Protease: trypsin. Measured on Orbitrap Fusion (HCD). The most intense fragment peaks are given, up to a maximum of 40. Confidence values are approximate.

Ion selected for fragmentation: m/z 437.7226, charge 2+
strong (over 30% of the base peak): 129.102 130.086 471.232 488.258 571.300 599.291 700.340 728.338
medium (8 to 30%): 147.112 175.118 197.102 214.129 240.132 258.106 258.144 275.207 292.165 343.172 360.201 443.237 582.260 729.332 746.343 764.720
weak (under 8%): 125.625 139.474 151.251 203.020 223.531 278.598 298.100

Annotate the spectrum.
129.102 is y1-H2O | 130.086 is y1-NH3 | 147.112 is y1 | 197.102 is b2-NH3 | 214.129 is b2 | 258.144 is y2-H2O | 343.172 is b3 | 443.237 is a4 | 471.232 is b4 | 582.260 is b5-NH3 | 599.291 is b5 | 700.340 is a6 | 728.338 is b6

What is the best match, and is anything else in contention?
GREQQEK
Conf.: very likely

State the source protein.
Paired amphipathic helix protein Sin3a (SIN3A, Q96ST3), residues 1139 to 1145.

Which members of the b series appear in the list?
b2, b3, b4, b5 and b6.